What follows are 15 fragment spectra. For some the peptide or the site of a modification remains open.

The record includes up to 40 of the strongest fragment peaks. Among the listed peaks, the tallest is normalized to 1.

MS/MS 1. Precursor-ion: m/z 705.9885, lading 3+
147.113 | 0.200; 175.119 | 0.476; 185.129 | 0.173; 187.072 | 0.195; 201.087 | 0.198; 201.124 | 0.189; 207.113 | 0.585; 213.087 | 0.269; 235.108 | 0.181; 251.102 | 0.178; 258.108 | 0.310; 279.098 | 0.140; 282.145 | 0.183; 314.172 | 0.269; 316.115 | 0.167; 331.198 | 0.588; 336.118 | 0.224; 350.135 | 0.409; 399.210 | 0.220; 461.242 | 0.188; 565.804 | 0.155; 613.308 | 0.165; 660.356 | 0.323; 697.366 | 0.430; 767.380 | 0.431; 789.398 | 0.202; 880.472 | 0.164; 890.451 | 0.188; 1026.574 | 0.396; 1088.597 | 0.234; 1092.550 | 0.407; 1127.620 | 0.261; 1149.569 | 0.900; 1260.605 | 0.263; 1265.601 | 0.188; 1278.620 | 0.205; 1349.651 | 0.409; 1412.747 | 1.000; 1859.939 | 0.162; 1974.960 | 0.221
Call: GTTFAEGGEPDYTESELPSK selected as M+1 [90%]
Modified residues: none | Calculated mass: 2113.9328 Da | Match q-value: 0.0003 | Source protein: UPF0182 protein SRIMR7_13485 (SRIMR7_13485, A0ABY3YYN7) | Stretches of unproven order: G1-E9, P10-Y12, S15-L17, P18-S19
Annotation:
y1: 147.113
y3-NH3: 314.172
y3: 331.198
y6: 660.356
y7: 789.398
y8: 890.451
y11: 1265.601

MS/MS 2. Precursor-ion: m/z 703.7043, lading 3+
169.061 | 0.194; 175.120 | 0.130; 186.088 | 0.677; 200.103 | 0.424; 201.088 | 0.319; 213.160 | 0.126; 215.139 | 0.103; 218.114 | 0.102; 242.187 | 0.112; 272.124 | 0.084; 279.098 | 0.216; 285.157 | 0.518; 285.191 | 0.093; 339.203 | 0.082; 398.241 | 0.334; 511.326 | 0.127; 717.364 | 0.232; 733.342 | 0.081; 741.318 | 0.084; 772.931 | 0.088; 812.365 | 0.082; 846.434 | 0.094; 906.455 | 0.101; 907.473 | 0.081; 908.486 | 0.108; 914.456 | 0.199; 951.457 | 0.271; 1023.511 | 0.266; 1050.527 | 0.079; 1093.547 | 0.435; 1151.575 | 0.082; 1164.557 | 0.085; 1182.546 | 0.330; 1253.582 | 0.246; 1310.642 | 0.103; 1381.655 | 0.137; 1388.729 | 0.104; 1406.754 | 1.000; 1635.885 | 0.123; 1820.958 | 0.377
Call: GQVIIKPGSVTPHTEFEAQA [90%]
Modified residues: none | Calculated mass: 2108.0902 Da | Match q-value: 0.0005 | Source protein: Elongation factor Tu (tuf2, A0ABY3Z539) | Peptide ends: one end was not made by the enzyme | Stretches of unproven order: G1-Q2, K6-E15, F16-E17, Q19-A20
Annotation:
b2-NH3: 169.061
b2: 186.088
y2-H2O: 200.103
y2-NH3: 201.088
y2: 218.114
y3-NH3: 272.124
b3: 285.157
b4: 398.241
b5: 511.326
PHTEFE internal: 741.318
b15++: 772.931
b17: 1820.958

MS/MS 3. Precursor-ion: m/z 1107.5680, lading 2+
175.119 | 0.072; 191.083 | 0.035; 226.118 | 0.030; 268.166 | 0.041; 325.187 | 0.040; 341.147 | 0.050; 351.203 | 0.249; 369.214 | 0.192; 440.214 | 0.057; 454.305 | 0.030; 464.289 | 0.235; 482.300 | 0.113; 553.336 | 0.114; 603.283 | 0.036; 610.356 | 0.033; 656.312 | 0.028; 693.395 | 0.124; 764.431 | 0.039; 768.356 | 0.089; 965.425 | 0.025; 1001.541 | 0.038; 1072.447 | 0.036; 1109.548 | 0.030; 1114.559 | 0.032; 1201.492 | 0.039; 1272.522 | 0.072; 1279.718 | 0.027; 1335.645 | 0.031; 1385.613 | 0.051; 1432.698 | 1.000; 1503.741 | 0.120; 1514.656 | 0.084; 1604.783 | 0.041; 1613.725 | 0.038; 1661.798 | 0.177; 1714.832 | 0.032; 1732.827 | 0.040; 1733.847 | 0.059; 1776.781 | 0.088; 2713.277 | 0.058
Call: (+26.02)-LGATIAGTAPPELLDTYEAER [85%]; or something unlisted [15%]
Modified residues: an acetaldehyde adduct on the N-terminus | Calculated mass: 2213.1216 Da | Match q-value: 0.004 | Source protein: Pentachlorophenol 4-monooxygenase (pcpB4, A0ABY3YST9) | Stretches of unproven order: L1-A3, P11-E12, L13-D15, T16-E20
Annotation:
y1: 175.119
b3: 268.166
b4-H2O: 351.203
b4: 369.214
a5: 454.305
b5-H2O: 464.289
b5: 482.300
b6: 553.336
b7: 610.356
b8-H2O: 693.395
b9-H2O: 764.431
y6: 768.356
y9: 1109.548
y11: 1335.645
y12: 1432.698
y13: 1503.741
y14: 1604.783
y15: 1661.798
y16-H2O: 1714.832
y16: 1732.827

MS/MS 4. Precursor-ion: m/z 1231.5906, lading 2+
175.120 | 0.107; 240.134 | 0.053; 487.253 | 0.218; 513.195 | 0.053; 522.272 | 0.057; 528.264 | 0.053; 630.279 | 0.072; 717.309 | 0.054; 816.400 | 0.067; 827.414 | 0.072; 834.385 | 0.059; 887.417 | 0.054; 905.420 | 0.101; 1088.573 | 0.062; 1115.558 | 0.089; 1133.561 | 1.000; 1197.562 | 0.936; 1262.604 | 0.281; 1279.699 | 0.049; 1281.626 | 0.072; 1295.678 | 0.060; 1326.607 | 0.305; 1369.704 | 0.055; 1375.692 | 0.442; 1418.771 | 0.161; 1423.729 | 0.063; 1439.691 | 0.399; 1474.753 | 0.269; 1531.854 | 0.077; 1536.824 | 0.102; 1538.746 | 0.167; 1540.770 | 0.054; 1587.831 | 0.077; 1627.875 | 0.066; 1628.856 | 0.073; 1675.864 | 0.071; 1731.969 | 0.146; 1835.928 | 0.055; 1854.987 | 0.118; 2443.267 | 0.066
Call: AVSFGTC(+57.02)SLVLEPGASAYESLM(+15.99)R selected as M+1 [90%]
Modified residues: carbamidomethylation on C7 and oxidation on M22 | Calculated mass: 2460.1665 Da | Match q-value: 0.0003 | Source protein: 2-dehydro-3-deoxygluconokinase (kdgK4, A0ABY3ZB61) | Stretches of unproven order: A1-L9, P13-E19, S20-M22
Annotation:
y1: 175.120
b3-H2O: 240.134
y4: 522.272
b9-H2O: 905.420
y11-CH4SO: 1133.561
y11: 1197.562
y12-CH4SO: 1262.604
y12: 1326.607
y13-CH4SO: 1375.692
y13: 1439.691
y14-CH4SO: 1474.753
y14: 1538.746

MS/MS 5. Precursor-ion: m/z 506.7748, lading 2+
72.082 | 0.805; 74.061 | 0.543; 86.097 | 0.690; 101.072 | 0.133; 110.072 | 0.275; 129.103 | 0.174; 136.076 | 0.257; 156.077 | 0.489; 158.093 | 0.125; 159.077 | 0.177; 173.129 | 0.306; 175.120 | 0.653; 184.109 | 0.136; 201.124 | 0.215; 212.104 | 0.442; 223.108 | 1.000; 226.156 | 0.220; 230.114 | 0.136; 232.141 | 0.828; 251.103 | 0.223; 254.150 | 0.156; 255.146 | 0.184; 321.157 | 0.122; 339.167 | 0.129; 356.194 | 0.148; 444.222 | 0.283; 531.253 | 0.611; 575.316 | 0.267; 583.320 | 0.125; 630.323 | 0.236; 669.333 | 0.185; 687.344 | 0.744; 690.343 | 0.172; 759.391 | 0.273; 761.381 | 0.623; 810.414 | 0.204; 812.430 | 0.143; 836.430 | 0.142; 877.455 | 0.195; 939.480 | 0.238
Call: VTTQNLTVH [80%]; or something unlisted [20%]
Annotation:
imm(V): 72.082
imm(T): 74.061
imm(L/I): 86.097
imm(Q): 101.072
imm(H): 110.072
y1: 156.077
a2: 173.129
b2: 201.124
y2: 255.146
y3: 356.194
y5: 583.320
y7: 812.430

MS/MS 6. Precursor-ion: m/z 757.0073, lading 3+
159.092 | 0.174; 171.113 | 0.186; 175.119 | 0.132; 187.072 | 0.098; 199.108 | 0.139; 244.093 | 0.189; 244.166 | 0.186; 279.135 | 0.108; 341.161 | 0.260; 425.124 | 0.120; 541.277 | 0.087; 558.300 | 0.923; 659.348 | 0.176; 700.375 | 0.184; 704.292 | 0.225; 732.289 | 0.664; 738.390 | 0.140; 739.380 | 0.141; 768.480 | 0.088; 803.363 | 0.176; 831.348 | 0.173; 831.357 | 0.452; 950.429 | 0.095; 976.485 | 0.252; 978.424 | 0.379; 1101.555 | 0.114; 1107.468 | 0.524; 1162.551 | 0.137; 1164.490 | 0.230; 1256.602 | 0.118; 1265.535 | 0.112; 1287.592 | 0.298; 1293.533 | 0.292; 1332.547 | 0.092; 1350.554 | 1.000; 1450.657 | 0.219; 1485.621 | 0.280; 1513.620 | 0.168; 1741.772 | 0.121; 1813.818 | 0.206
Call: C(+39.99)GSHLGHVFEGEGYPTPTGQR [70%]; or something unlisted [30%]
Annotation:
LG internal: 171.113
y1: 175.119
EG internal: 187.072
PT internal: 199.108
GEG internal: 244.093
b4: 425.124
y5-NH3: 541.277
y5: 558.300
y6: 659.348
a7: 704.292
b7: 732.289
y7-H2O: 738.390
y7-NH3: 739.380
a8: 803.363
b8: 831.357
a9: 950.429
y9: 976.485
b9: 978.424
b10: 1107.468
y11: 1162.551
b11: 1164.490
a12: 1265.535
b12: 1293.533
b13-H2O: 1332.547
b13: 1350.554
a14: 1485.621
b14: 1513.620

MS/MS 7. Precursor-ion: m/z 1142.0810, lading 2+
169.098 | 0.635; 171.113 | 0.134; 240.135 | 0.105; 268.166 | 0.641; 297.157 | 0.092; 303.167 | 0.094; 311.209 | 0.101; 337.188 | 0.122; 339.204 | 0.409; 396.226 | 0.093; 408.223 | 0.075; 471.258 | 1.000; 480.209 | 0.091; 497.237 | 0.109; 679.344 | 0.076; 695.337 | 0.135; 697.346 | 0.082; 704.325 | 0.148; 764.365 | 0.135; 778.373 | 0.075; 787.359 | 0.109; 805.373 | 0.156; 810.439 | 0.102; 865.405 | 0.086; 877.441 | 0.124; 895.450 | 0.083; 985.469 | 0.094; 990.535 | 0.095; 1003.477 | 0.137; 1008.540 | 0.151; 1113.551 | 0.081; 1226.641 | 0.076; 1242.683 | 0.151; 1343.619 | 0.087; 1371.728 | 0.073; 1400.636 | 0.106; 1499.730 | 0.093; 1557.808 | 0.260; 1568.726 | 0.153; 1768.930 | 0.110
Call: FEQGLETPTPDGAGVSIIPAVAGG [90%]
Modified residues: none | Calculated mass: 2282.1430 Da | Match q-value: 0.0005 | Source protein: Sulfur carrier protein CysO (cysO1, A0ABY3Z2F5) | Peptide ends: one end was not made by the enzyme | Stretches of unproven order: F1-E6, P8-T9, P10-A13, V15-I18, P19-A20, V21-G24
Annotation:
PAV internal: 268.166
y4: 303.167
PAVA internal: 339.204
PAVAG internal: 396.226
y6: 471.258
PDGAGV internal: 497.237
b6: 704.325
b7-H2O: 787.359
b7: 805.373
b9-H2O: 985.469
b9: 1003.477
b13: 1343.619
b14: 1400.636
b16-H2O: 1568.726

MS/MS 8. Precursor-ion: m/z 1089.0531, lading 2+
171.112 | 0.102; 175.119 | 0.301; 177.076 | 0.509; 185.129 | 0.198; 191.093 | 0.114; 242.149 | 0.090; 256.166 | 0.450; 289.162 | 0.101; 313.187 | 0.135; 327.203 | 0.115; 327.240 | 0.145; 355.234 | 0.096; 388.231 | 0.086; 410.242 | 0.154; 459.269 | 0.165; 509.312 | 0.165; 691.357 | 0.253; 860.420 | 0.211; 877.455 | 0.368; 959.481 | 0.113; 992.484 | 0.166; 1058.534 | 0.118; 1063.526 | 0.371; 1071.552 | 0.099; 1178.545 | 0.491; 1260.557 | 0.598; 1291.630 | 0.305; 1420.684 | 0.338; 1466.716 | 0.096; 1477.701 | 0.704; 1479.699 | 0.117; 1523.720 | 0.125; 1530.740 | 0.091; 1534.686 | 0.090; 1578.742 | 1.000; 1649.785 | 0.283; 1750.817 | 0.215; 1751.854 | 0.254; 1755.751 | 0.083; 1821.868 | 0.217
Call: LAAVATATGELDADSVTMAVNR selected as M+1 [99%]
Modified residues: none | Calculated mass: 2175.0841 Da | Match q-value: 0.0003 | Source protein: 2-methylcitrate dehydratase (prpD, A0ABY3YSM0) | Stretches of unproven order: L1-A2, S15-V16, T17-M18
Annotation:
AV internal: 171.112
y1: 175.119
b2: 185.129
AAV internal: 242.149
b3: 256.166
y2: 289.162
AAVA internal: 313.187
a4: 327.240
b4: 355.234
y3: 388.231
y4: 459.269
b6-H2O: 509.312
y6: 691.357
y8-NH3: 860.420
y8: 877.455
y9: 992.484
y10: 1063.526
y11: 1178.545
y12: 1291.630
y13: 1420.684
y14: 1477.701
y15: 1578.742
y16: 1649.785
y17: 1750.817
y18: 1821.868

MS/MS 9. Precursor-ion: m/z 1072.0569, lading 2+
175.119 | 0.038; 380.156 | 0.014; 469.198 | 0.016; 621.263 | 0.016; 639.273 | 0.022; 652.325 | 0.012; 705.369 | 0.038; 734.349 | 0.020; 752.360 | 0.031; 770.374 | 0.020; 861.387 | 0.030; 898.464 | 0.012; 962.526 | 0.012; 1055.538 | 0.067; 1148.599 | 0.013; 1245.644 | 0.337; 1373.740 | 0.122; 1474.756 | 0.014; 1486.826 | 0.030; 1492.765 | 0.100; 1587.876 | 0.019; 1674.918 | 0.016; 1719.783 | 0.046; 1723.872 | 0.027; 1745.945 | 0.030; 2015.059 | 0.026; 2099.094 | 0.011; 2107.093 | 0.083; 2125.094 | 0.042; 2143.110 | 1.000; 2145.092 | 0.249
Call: AGGPDASTIKPGETTIQGSVTR [90%]
Modified residues: none | Calculated mass: 2142.0917 Da | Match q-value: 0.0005 | Source protein: alpha-amylase (SRIMR7_16610, A0ABY3Z1E6) | Peptide ends: one end was not made by the enzyme | Stretches of unproven order: A1-G2, G3-D5, G12-E13, T14-T21
Annotation:
y1: 175.119
b5-H2O: 380.156
b6: 469.198
b8-H2O: 639.273
b9-H2O: 752.360
b9: 770.374
b10: 898.464
y9: 962.526
y11: 1148.599
y12: 1245.644
y13: 1373.740
y14: 1486.826
y15: 1587.876
y16: 1674.918
y17: 1745.945
y20: 2015.059
precursor: 2143.110

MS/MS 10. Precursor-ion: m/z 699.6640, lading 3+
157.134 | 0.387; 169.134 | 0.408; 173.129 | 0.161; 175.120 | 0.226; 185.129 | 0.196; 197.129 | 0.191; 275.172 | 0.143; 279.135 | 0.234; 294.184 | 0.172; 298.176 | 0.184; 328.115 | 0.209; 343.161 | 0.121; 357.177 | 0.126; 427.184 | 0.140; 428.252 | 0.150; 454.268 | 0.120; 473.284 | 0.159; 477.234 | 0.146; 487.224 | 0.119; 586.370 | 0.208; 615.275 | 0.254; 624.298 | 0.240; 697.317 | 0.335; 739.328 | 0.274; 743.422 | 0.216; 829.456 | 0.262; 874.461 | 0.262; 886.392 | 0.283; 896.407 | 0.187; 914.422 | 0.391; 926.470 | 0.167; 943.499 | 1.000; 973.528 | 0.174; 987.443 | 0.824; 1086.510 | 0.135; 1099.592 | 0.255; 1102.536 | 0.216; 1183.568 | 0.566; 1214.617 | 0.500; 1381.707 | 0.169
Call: EAVKN(+0.98)GDAQPVTFDFSDAGK [80%]; or something unlisted [20%]
Annotation:
y3: 275.172
PVT internal: 298.176
b4: 428.252
y5: 477.234
y6: 624.298
b7-H2O: 697.317
y7: 739.328
y8: 886.392
b9-H2O: 896.407
b9: 914.422
y9: 987.443
y10: 1086.510
y11: 1183.568

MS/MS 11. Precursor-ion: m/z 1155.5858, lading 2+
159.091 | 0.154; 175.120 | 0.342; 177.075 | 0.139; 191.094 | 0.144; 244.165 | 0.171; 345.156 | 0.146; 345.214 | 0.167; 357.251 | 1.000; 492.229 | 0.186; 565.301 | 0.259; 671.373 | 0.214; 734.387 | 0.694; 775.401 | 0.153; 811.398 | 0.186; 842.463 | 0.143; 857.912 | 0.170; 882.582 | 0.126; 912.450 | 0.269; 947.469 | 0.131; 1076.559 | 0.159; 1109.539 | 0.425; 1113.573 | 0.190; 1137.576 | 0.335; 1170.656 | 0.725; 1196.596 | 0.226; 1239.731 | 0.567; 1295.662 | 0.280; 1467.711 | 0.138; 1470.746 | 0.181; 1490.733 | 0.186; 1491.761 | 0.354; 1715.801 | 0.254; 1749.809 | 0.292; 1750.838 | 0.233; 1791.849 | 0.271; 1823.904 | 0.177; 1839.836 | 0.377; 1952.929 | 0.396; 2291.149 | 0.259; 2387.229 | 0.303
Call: IVSDAPVHDYVVGDGEGEIPLK selected as M+1 [85%]; or something unlisted [15%]
Modified residues: none | Calculated mass: 2308.1587 Da | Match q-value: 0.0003 | Source protein: DUF4191 domain-containing protein (SRIMR7_30015, A0ABY3Z7V4) | Stretches of unproven order: I1-A5, P6-H8, D9-V11, G13-D14, G15-E18, P20-K22
Annotation:
y3: 357.251
b6-H2O: 565.301
y8: 842.463
y17++: 912.450
y11: 1113.573
b11: 1196.596
b12: 1295.662
b14: 1467.711
y14: 1490.733
y17: 1823.904
b18: 1839.836
b19: 1952.929

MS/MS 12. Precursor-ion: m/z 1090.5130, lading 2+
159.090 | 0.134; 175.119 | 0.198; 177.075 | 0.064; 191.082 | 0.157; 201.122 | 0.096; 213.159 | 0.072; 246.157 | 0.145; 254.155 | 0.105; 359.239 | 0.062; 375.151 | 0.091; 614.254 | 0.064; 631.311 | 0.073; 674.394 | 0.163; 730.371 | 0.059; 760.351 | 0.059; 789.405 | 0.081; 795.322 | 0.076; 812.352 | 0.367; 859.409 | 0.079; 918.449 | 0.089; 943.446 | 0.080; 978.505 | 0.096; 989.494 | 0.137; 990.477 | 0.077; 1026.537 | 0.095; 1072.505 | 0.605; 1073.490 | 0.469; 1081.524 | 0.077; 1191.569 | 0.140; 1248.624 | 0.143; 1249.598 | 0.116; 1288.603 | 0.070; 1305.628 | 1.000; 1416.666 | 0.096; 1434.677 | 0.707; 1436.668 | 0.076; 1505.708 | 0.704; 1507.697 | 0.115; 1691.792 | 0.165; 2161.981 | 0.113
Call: ISATDWAEGGTTAEDSVEIAR selected as M+1 [99%]
Modified residues: none | Calculated mass: 2178.0077 Da | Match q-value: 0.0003 | Source protein: NADPH dehydrogenase (namA2, A0ABY3YX82) | Stretches of unproven order: I1-S2, A3-D5, S16-E18
Annotation:
imm(W): 159.090
y1: 175.119
b2: 201.122
y2: 246.157
y3: 359.239
SATD internal: 375.151
y6: 674.394
y7: 789.405
y8: 918.449
y9: 989.494
y10-NH3: 1073.490
y11: 1191.569
y12: 1248.624
y13-NH3: 1288.603
y13: 1305.628
y14-H2O: 1416.666
y14: 1434.677
y15: 1505.708
y16: 1691.792

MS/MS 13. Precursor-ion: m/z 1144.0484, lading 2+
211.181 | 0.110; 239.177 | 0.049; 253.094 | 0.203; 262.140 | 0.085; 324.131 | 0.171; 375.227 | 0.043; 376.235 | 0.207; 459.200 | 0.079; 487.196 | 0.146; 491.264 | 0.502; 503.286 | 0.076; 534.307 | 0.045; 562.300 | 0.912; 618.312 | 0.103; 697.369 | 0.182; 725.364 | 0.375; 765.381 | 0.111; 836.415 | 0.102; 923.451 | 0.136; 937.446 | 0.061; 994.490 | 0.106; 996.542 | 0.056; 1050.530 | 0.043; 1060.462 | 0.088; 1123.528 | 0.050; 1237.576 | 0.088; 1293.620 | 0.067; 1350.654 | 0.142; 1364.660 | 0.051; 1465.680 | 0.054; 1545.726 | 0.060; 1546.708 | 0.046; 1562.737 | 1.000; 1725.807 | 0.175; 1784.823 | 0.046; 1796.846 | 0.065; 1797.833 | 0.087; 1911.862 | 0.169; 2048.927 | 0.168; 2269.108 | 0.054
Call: (+26.02)-VLHDAYPDLNEASAFDQIDK [90%]
Modified residues: an acetaldehyde adduct on the N-terminus | Calculated mass: 2286.0804 Da | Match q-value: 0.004 | Source protein: Elongation factor Tu (tuf2, A0ABY3Z539) | Stretches of unproven order: V1-L2, D19-K20
Annotation:
a2: 211.181
b2: 239.177
HD internal: 253.094
y2: 262.140
HDA internal: 324.131
y3: 375.227
b3: 376.235
HDAY internal: 487.196
b4: 491.264
y4: 503.286
a5: 534.307
b5: 562.300
y5: 618.312
a6: 697.369
b6: 725.364
y6: 765.381
y7: 836.415
y8: 923.451
b8: 937.446
y9: 994.490
b9: 1050.530
y10: 1123.528
y11: 1237.576
b11: 1293.620
y12: 1350.654
b12: 1364.660
y13: 1465.680
y14-NH3: 1545.726
y14: 1562.737
y15: 1725.807
b16: 1784.823
y16: 1796.846
y17: 1911.862
y18: 2048.927

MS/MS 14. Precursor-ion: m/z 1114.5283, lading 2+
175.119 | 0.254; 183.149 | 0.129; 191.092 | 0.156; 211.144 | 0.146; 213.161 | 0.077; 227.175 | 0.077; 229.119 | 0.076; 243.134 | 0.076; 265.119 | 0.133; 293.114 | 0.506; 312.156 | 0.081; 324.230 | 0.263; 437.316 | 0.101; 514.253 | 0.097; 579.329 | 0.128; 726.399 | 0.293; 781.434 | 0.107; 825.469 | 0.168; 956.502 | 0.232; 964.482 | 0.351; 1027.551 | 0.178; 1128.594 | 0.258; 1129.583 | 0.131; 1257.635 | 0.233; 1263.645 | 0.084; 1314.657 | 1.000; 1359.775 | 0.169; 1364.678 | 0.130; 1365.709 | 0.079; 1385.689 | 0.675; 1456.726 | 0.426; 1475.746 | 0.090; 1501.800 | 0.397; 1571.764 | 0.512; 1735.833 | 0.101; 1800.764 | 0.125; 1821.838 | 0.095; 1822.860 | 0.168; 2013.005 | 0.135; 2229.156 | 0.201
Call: YELSYDAAGETAMVFGALYR selected as M+1 [99%]
Modified residues: none | Calculated mass: 2226.0303 Da | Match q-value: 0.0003 | Source protein: General stress protein 16U (yceD2, A0ABY3YW39) | Stretches of unproven order: Y1-E2, S4-Y5, G16-Y19
Annotation:
y1: 175.119
EL internal: 243.134
a2: 265.119
b2: 293.114
y5: 579.329
y6: 726.399
y7: 825.469
y8: 956.502
y9: 1027.551
y10: 1128.594
y11: 1257.635
y12: 1314.657
y13: 1385.689
y14: 1456.726
y15: 1571.764
y17: 1821.838

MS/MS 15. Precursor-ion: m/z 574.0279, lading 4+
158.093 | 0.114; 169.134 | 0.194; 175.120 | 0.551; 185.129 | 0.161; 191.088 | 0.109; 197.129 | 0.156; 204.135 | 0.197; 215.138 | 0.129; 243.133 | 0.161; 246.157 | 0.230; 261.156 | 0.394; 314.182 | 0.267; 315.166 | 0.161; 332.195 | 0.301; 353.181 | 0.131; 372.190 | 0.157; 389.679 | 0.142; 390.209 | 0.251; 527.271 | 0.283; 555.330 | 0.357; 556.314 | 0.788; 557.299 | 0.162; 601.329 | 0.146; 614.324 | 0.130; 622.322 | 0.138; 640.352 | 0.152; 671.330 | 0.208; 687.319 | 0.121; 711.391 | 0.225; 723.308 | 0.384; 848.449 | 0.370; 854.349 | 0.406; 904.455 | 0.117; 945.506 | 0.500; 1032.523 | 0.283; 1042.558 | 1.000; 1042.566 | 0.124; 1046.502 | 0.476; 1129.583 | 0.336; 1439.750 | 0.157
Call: N(+0.98)GGEVHQMPVNSPPHAIHGTGR [90%]
Modified residues: deamidation on N1 | Calculated mass: 2292.0818 Da | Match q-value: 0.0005 | Source protein: Aldose 1-epimerase (SRIMR7_20785, A0ABY3Z3Q1) | Stretches of unproven order: N1-G3, E4-Q7, P9-V10, G19-G21
Annotation:
y1-NH3: 158.093
PV-CO internal: 169.134
y1: 175.120
AI internal: 185.129
PV internal: 197.129
y4: 390.209
y5: 527.271
y12++: 622.322
y6: 640.352
y7: 711.391
b7: 723.308
y8: 848.449
b8: 854.349
y9: 945.506
y19++: 1032.523
y10: 1042.558
y11: 1129.583
y14: 1439.750

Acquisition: Biological source: Streptomyces rimosus subsp. rimosus. Glass-bead lysis in ammonium bicarbonate, trifluoroethanol, DTT/iodoacetamide, trypsin digestion, SepPak cleanup; nanoLC C18 67 min gradient on Q Exactive Plus, data-dependent top 10 HCD; MaxQuant label-free quantification. Protease used: trypsin. Fragment peaks have been charge-reduced to 1+ wherever their charge could be determined.